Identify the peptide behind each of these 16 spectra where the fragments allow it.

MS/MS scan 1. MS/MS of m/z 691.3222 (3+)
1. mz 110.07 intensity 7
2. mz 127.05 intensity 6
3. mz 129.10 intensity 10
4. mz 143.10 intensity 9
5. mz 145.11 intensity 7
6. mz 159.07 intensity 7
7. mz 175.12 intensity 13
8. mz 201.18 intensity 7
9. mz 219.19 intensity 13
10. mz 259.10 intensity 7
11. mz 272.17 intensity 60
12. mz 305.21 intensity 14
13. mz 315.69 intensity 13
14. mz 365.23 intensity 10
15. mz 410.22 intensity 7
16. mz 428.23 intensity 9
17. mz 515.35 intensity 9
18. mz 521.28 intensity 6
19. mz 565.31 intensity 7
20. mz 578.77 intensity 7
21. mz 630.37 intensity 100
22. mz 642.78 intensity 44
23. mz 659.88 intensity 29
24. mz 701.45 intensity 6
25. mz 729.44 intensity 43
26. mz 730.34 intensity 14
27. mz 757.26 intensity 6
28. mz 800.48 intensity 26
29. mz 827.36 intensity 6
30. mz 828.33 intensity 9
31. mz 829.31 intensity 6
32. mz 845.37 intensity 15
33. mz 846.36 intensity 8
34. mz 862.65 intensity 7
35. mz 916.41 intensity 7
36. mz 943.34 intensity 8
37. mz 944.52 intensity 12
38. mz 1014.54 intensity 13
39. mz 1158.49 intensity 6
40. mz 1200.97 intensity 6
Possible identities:
#1 [iTRAQ8plex]-PLDVASGNADSSQSS[Phospho]PR 85%
#2 [iTRAQ8plex]-PLDVASGNADSSQS[Phospho]SPR 10%
Peak identities, assuming the first: 159.07 (internal AS), 175.12 (y1), 272.17 (y2), 305.21 (intact tag), 428.23 (y4-H3PO4), 515.35 (b2), 630.37 (b3), 729.44 (b4), 730.34 (y7-H3PO4), 800.48 (b5), 827.36 (y16-NH3²⁺), 828.33 (y7), 845.37 (y8-H3PO4), 916.41 (y9-H3PO4), 943.34 (y8), 944.52 (b7)

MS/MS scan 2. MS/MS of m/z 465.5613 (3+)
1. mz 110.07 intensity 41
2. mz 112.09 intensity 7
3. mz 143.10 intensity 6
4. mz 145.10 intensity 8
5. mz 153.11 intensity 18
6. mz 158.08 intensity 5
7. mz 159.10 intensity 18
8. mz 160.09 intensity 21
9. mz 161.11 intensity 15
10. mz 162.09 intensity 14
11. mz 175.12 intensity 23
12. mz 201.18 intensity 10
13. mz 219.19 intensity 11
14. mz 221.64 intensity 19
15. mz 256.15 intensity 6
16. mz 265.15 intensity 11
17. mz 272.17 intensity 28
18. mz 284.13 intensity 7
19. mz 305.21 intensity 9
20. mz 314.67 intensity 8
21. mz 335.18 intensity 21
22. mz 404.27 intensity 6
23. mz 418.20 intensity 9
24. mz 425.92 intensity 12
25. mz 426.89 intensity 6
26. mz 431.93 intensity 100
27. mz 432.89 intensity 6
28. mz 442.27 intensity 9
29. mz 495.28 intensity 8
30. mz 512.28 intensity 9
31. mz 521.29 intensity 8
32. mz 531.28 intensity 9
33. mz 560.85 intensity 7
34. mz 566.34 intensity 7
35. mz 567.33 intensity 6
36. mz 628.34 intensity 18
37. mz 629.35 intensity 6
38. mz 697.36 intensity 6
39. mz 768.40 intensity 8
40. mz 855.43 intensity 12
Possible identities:
#1 [iTRAQ8plex]-HSAS[Phospho]APSTPR 95%
Peak identities: 110.07 (Imm-H), 112.09 (Imm-R-NH3), 175.12 (y1), 221.64 (b1²⁺), 256.15 (b2-H2O²⁺), 265.15 (b2²⁺), 272.17 (y2), 305.21 (intact tag), 314.67 (y6²⁺), 335.18 (b4-H3PO4²⁺), 432.89 (prec-H3PO4³⁺), 442.27 (b1), 628.34 (y6), 697.36 (y7-H3PO4), 768.40 (y8-H3PO4), 855.43 (y9-H3PO4)

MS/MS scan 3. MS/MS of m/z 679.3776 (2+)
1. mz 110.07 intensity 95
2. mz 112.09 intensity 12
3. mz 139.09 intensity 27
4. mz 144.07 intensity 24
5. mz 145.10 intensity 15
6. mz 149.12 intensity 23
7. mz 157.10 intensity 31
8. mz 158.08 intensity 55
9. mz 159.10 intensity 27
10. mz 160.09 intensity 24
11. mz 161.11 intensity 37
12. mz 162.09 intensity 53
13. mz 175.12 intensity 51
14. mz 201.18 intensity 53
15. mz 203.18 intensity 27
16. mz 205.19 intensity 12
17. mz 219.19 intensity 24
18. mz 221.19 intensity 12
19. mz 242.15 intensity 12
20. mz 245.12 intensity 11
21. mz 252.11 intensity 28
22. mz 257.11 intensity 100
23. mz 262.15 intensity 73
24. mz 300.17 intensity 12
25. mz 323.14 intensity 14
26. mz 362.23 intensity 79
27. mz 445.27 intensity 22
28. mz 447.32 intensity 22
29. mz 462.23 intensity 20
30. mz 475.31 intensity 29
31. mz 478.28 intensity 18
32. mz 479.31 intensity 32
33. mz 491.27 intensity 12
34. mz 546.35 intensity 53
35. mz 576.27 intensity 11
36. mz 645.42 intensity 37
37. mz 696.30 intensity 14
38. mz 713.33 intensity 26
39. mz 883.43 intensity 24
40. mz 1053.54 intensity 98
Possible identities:
#1 [iTRAQ8plex]-GIAVHNAESR 99%
Peak identities: 110.07 (Imm-H), 112.09 (Imm-R-NH3), 175.12 (y1), 245.12 (y2-NH3), 252.11 (internal HN), 262.15 (y2), 323.14 (internal HNA), 362.23 (b1), 447.32 (a2), 462.23 (y4), 475.31 (b2), 546.35 (b3), 576.27 (y5), 645.42 (b4), 696.30 (y6-NH3), 713.33 (y6), 883.43 (y8)

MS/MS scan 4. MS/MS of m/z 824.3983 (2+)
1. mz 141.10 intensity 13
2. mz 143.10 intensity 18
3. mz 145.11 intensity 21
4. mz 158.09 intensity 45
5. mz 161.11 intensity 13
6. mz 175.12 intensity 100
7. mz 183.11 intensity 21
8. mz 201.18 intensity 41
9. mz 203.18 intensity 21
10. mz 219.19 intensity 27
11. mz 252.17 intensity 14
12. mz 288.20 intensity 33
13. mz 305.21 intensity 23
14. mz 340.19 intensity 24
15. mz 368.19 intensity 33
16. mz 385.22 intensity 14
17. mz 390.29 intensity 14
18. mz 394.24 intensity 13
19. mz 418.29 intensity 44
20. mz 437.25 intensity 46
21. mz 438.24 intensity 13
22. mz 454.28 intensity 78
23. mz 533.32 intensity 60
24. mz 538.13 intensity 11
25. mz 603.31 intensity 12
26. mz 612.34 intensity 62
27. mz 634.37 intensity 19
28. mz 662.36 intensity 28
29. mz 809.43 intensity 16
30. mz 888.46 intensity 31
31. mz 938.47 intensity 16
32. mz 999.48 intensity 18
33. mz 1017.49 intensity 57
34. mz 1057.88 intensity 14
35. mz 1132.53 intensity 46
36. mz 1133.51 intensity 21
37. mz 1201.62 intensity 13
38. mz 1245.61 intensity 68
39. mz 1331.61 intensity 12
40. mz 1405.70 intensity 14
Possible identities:
#1 [iTRAQ8plex]-IDEFEGTPS[Phospho]IR 85%
#2 [iTRAQ8plex]-IDEFEGT[Phospho]PSIR 10%
Peak identities, assuming the first: 158.09 (y1-NH3), 175.12 (y1), 288.20 (y2), 305.21 (intact tag), 418.29 (b1), 454.28 (y4-H3PO4), 533.32 (b2), 612.34 (y6-H3PO4), 634.37 (a3), 662.36 (b3), 809.43 (b4), 888.46 (y8-H3PO4), 938.47 (b5), 1017.49 (y9-H3PO4), 1132.53 (y10-H3PO4)

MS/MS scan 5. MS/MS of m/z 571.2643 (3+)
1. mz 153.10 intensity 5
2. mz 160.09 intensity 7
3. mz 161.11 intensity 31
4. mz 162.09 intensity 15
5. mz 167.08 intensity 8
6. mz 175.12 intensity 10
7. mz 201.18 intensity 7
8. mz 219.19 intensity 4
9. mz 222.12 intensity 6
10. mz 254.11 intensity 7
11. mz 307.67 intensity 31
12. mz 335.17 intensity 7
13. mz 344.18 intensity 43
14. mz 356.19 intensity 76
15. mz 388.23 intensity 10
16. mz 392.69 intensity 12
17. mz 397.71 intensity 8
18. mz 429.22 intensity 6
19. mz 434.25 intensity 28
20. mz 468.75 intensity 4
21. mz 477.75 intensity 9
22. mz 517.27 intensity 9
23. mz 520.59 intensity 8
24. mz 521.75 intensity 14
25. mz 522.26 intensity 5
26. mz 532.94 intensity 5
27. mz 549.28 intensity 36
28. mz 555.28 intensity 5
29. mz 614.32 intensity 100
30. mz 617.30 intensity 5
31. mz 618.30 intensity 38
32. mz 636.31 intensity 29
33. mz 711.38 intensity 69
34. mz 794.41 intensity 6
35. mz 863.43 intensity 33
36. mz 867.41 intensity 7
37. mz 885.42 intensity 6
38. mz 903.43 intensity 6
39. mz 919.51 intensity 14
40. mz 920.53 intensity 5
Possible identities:
#1 [iTRAQ8plex]-EDSPST[Phospho]PPEVNR 90%
#2 [iTRAQ8plex]-EDSPS[Phospho]TPPEVNR 5%
Peak identities, assuming the first: 175.12 (y1), 307.67 (y5²⁺), 356.19 (y6²⁺), 388.23 (y3), 397.71 (y7-H3PO4²⁺), 434.25 (b1), 517.27 (y4), 549.28 (b2), 614.32 (y5), 618.30 (b3-H2O), 636.31 (b3), 711.38 (y6), 794.41 (y7-H3PO4), 903.43 (b6-H3PO4)

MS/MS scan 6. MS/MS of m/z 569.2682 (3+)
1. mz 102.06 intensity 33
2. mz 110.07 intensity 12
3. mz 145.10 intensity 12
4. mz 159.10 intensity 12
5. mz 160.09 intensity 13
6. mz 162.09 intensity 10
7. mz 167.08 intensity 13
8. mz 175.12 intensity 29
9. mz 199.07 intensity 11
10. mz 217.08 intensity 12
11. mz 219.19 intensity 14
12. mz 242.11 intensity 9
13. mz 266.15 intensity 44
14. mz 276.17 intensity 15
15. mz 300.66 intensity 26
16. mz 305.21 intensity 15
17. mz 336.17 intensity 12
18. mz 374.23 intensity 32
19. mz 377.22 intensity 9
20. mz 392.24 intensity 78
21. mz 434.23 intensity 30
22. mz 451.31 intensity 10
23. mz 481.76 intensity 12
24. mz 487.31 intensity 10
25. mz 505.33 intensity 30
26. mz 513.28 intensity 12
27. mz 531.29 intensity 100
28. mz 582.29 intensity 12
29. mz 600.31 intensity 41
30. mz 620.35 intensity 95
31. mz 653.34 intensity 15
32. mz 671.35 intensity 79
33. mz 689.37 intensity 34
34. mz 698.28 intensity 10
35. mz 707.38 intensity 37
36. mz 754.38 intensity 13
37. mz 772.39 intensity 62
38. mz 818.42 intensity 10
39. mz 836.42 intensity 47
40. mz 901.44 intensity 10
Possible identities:
#1 [iTRAQ8plex]-SIDSETAS[Phospho]PGTTR 99%
Peak identities: 102.06 (Imm-E), 175.12 (y1), 199.07 (internal SE-H2O), 217.08 (internal SE), 266.15 (y5²⁺), 276.17 (y2), 300.66 (y6-H3PO4²⁺), 336.17 (y7-H3PO4²⁺), 377.22 (y3), 392.24 (b1), 434.23 (y4), 487.31 (b2-H2O), 505.33 (b2), 513.28 (y5-H2O), 531.29 (y5), 600.31 (y6-H3PO4), 620.35 (b3), 671.35 (y7-H3PO4), 689.37 (b4-H2O), 698.28 (y6), 707.38 (b4), 772.39 (y8-H3PO4), 818.42 (b5-H2O), 836.42 (b5), 901.44 (y9-H3PO4)

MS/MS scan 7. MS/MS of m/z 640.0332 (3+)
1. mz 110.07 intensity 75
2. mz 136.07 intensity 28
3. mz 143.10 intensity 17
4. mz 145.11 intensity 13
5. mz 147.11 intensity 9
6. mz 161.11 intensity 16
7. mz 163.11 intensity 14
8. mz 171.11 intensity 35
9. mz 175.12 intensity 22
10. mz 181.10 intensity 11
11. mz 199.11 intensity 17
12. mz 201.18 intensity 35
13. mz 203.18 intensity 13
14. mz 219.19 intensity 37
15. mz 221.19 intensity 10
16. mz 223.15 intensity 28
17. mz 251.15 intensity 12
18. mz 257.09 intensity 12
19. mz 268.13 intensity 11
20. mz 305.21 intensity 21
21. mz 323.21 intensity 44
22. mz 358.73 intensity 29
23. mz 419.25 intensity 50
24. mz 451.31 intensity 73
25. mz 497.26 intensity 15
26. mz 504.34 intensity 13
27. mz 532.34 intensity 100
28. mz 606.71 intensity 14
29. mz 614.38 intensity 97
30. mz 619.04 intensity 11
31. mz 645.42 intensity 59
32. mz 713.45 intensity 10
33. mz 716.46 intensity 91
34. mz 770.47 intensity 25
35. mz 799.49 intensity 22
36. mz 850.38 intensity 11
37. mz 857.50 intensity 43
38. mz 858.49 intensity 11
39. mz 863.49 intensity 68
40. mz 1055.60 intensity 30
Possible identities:
#1 [iTRAQ8plex]-NIIAM[Oxidation]PTSGVYK[iTRAQ8plex] 99%
Peak identities: 136.07 (Imm-Y), 171.11 (internal PT-CO), 181.10 (internal PT-H2O), 199.11 (internal PT), 305.21 (intact tag), 419.25 (b1), 451.31 (y1), 504.34 (a2), 532.34 (b2), 614.38 (y2), 645.42 (b3), 716.46 (b4), 770.47 (y4), 799.49 (b5-CH4SO), 857.50 (y5), 863.49 (b5), 1055.60 (y7)

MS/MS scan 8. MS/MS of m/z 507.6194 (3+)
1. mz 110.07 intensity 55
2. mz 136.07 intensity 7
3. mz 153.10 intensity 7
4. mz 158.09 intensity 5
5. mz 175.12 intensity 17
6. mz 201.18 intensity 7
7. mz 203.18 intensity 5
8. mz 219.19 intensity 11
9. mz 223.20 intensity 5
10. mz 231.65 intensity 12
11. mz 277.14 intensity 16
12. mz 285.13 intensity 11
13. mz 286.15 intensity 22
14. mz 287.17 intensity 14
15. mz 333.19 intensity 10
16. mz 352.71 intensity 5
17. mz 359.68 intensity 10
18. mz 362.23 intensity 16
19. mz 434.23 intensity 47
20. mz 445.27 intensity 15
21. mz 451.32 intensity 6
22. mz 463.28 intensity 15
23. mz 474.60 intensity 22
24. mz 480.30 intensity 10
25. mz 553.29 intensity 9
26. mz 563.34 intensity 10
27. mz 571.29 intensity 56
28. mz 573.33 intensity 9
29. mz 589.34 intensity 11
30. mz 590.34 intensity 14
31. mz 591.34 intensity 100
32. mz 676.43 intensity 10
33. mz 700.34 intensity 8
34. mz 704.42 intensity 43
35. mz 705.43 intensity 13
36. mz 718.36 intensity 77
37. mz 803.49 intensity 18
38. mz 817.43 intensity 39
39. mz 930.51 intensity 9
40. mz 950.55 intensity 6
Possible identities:
#1 [iTRAQ8plex]-GTQIVFHTASR 99%
Peak identities: 110.07 (Imm-H), 158.09 (y1-NH3), 175.12 (y1), 277.14 (y5-H2O²⁺), 285.13 (internal FH), 286.15 (y5²⁺), 333.19 (y3), 359.68 (y6²⁺), 362.23 (b1), 434.23 (y4), 445.27 (b2-H2O), 463.28 (b2), 553.29 (y5-H2O), 563.34 (a3), 571.29 (y5), 573.33 (b3-H2O), 591.34 (b3), 676.43 (a4), 700.34 (y6-H2O), 704.42 (b4), 718.36 (y6), 803.49 (b5), 817.43 (y7), 930.51 (y8), 950.55 (b6)

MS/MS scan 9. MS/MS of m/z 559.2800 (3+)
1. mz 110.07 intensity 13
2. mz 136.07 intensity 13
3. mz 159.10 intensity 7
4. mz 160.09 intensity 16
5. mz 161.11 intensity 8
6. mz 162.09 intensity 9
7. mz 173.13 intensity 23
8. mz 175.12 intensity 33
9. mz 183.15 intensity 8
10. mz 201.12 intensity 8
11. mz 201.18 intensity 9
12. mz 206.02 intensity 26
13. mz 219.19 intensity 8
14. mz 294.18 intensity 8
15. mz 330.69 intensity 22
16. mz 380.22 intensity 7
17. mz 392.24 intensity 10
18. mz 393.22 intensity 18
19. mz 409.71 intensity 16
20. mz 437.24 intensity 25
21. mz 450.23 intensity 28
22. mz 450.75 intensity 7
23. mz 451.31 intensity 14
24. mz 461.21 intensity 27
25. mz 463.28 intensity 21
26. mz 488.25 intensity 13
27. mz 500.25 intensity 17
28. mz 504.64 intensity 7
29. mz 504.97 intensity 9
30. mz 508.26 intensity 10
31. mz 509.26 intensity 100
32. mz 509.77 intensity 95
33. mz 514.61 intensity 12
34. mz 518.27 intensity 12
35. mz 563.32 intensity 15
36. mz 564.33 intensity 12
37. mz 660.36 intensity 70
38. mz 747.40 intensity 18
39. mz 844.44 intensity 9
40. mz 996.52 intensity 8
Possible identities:
#1 [iTRAQ8plex]-SATTS[Phospho]PSPISSTR 90%
#2 [iTRAQ8plex]-SATT[Phospho]SPSPISSTR 10%
Peak identities, assuming the first: 175.12 (y1), 330.69 (y6²⁺), 392.24 (b1), 450.23 (y4), 463.28 (b2), 563.32 (y5), 564.33 (b3), 660.36 (y6), 747.40 (y7), 844.44 (y8)

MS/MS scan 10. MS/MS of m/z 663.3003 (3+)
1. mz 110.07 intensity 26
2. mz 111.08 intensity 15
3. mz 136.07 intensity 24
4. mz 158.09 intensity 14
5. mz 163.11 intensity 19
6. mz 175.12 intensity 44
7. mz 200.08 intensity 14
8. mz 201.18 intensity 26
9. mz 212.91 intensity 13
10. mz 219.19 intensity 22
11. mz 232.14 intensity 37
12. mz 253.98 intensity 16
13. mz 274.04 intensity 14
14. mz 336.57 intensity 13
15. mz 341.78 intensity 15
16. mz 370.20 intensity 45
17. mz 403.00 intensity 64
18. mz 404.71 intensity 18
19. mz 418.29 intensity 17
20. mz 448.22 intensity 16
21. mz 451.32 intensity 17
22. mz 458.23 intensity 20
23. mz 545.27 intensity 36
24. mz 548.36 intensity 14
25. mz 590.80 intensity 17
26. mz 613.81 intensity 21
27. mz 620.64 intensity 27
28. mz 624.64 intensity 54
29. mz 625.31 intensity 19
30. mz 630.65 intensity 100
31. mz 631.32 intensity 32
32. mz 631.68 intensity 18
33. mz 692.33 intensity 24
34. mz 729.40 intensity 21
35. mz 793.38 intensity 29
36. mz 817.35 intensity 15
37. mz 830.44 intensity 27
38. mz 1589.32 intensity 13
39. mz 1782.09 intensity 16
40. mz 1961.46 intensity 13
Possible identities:
#1 [iTRAQ8plex]-RYDS[Phospho]STTTFSPEGR 65%
#2 [iTRAQ8plex]-RYDSS[Phospho]TTTFSPEGR 15%
#3 another sequence or form 20%
Peak identities, assuming the first: 136.07 (Imm-Y), 158.09 (y1-NH3), 175.12 (y1), 232.14 (y2), 370.20 (b3²⁺), 448.22 (b5-H3PO4²⁺), 458.23 (y4), 545.27 (y5), 630.65 (prec-H3PO4³⁺), 692.33 (y6), 793.38 (y7)

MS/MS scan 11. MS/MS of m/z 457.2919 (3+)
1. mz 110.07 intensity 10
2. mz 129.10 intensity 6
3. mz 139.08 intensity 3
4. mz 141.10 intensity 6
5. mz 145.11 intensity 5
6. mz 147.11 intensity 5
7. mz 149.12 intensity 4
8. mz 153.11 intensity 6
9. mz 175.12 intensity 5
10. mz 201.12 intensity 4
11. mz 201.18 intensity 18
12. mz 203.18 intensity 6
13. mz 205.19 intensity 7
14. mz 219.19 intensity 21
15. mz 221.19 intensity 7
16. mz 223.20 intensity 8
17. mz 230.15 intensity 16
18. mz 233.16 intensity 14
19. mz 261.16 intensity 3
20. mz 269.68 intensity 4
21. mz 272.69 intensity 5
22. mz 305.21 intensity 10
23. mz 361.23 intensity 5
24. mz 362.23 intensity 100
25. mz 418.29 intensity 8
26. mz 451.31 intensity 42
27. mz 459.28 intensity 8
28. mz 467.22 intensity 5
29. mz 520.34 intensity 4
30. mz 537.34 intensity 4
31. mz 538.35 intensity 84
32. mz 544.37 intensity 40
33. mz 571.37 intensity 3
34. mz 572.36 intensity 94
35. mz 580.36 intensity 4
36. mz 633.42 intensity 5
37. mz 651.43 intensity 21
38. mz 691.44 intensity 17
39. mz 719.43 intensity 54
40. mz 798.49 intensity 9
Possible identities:
#1 [iTRAQ8plex]-GPIFLSK[iTRAQ8plex] 99%
Peak identities: 233.16 (internal IF-CO), 261.16 (internal IF), 269.68 (y2²⁺), 305.21 (intact tag), 362.23 (b1), 451.31 (y1), 459.28 (b2), 520.34 (y2-H2O), 538.35 (y2), 544.37 (a3), 572.36 (b3), 633.42 (y3-H2O), 651.43 (y3), 691.44 (a4), 719.43 (b4), 798.49 (y4)

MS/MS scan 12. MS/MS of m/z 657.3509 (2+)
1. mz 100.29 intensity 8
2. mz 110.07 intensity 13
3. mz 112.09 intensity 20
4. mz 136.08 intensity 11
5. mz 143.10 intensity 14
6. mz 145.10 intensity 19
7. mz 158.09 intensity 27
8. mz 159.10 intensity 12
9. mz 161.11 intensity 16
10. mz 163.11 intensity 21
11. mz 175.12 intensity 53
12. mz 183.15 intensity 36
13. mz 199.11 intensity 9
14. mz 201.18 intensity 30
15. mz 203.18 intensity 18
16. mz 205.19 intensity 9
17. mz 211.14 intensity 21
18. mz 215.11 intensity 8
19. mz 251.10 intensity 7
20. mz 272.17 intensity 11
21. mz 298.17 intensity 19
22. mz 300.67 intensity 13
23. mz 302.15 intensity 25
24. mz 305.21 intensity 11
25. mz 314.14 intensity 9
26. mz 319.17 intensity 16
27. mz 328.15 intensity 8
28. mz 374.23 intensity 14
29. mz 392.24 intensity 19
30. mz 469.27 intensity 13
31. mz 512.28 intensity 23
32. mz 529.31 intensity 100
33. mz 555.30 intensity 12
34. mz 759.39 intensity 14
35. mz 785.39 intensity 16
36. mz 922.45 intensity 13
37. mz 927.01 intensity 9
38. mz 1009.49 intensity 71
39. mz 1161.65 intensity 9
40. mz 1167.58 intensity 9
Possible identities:
#1 [iTRAQ8plex]-SYTEPISGR 99%
Peak identities: 112.09 (Imm-R-NH3), 136.08 (Imm-Y), 158.09 (y1-NH3), 175.12 (y1), 183.15 (internal PI-CO), 211.14 (internal PI), 215.11 (y2-NH3), 298.17 (internal PIS), 302.15 (y3-NH3), 305.21 (intact tag), 319.17 (y3), 328.15 (internal TEP), 392.24 (b1), 512.28 (y5-NH3), 529.31 (y5), 555.30 (b2), 759.39 (y7), 785.39 (b4), 922.45 (y8)

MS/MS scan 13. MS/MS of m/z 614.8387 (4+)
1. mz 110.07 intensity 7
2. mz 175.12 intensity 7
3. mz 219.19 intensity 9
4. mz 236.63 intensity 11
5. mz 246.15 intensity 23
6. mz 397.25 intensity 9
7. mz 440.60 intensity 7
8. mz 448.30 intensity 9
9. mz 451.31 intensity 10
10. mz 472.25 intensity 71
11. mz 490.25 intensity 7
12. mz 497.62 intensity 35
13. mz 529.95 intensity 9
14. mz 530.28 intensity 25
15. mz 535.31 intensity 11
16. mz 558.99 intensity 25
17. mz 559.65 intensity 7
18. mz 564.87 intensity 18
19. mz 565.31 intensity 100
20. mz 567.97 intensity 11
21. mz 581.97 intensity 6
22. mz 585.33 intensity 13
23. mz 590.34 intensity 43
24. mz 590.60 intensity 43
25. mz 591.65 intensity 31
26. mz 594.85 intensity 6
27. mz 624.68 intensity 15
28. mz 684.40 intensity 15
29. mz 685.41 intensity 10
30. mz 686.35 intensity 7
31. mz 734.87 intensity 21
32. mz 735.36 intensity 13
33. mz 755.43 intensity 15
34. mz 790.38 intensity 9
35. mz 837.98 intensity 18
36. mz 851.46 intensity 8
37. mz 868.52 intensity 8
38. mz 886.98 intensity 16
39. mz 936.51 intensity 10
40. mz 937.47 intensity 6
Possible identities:
#1 [iTRAQ8plex]-LRK[iTRAQ8plex]NS[Phospho]EGDIAVIPEAR 90%
Peak identities: 175.12 (y1), 236.63 (y4²⁺), 246.15 (y2), 472.25 (y4), 530.28 (b8³⁺), 567.97 (b9³⁺), 585.33 (y5), 590.34 (prec-H3PO4⁴⁺), 590.60 (prec-H3PO4⁴⁺ M+1), 591.65 (b10³⁺), 624.68 (b11³⁺), 684.40 (y6), 755.43 (y7), 837.98 (b10-H3PO4²⁺), 851.46 (b9²⁺), 868.52 (y8), 886.98 (b10²⁺), 936.51 (b11²⁺)

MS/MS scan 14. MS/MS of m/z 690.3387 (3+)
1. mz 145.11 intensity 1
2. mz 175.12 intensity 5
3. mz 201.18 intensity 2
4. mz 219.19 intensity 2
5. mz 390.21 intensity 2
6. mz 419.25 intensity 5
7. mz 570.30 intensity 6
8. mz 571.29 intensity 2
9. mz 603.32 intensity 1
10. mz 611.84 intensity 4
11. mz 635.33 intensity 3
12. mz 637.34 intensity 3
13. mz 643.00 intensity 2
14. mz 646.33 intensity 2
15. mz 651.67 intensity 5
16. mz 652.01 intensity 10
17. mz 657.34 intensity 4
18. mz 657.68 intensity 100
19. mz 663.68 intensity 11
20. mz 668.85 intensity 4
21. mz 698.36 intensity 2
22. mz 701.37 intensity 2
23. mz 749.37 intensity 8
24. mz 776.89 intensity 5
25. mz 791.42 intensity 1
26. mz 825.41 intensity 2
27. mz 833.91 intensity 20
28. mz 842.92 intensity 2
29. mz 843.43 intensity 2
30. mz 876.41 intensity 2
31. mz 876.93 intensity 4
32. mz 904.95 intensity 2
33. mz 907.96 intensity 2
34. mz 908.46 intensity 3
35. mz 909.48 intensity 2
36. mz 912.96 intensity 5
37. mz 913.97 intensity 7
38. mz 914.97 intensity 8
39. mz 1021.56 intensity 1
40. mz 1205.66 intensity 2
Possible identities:
#1 [iTRAQ8plex]-NSENPSLARQPT[Phospho]NTR 95%
Peak identities: 175.12 (y1), 390.21 (y3), 419.25 (b1), 570.30 (y5-H3PO4), 611.84 (y11-H3PO4²⁺), 635.33 (b3), 637.34 (b9²⁺), 657.68 (prec-H3PO4³⁺), 668.85 (y12-H3PO4²⁺), 698.36 (y6-H3PO4), 701.37 (b10²⁺), 749.37 (b4), 776.89 (y14-H3PO4²⁺), 791.42 (b12-H3PO4²⁺)

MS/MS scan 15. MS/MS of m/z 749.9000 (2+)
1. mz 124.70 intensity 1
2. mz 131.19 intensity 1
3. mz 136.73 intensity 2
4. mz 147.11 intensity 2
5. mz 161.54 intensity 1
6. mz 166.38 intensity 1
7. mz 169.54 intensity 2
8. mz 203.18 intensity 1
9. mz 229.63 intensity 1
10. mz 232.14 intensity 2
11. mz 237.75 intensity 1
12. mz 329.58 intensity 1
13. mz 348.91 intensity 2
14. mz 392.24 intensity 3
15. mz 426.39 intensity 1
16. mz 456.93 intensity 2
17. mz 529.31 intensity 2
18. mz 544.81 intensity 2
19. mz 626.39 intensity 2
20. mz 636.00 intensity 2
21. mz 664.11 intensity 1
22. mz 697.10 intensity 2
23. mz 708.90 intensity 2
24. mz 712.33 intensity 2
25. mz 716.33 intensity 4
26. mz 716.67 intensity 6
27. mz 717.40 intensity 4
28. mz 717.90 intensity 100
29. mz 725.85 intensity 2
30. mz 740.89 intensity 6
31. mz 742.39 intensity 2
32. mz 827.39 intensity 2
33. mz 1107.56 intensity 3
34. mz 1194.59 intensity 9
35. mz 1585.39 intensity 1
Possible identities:
#1 [iTRAQ8plex]-SGM[Oxidation]FNISPIGR 90%
Peak identities: 232.14 (y2), 392.24 (b1), 529.31 (y5), 717.90 (prec-CH4SO²⁺), 740.89 (prec-H2O²⁺), 1107.56 (y10)

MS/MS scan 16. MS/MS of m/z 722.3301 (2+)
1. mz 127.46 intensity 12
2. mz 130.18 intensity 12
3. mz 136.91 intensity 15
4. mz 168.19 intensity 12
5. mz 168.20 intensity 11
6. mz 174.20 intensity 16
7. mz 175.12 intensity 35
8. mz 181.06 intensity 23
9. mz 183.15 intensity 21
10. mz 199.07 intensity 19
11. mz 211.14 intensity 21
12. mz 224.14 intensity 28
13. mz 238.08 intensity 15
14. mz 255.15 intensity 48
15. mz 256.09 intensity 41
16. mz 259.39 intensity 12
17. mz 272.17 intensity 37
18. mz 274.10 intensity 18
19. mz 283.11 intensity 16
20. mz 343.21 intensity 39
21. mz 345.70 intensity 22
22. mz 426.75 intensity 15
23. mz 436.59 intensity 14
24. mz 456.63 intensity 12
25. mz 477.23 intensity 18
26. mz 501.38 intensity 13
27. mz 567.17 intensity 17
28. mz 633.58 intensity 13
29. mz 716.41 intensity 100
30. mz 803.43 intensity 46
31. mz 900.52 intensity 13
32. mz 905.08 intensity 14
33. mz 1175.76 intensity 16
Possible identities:
#1 [Acetyl]-SSGSS[Phospho]LSPLYAPR 70%
#2 [Acetyl]-SSGS[Phospho]SLSPLYAPR 15%
#3 another sequence or form 15%
Peak identities, assuming the first: 175.12 (y1), 183.15 (internal PL-CO), 199.07 (b2-H2O), 211.14 (internal PL), 255.15 (y2-NH3), 256.09 (b3-H2O), 272.17 (y2), 274.10 (b3), 343.21 (y3), 716.41 (y6), 803.43 (y7)

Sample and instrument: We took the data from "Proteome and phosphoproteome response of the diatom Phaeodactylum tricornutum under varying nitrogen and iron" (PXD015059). The sample originates from Phaeodactylum tricornutum. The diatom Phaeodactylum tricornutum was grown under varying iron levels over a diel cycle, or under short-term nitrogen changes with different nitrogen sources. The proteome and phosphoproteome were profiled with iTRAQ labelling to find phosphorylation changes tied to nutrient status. Digested with trypsin. Instrument of acquisition: LTQ Orbitrap Velos.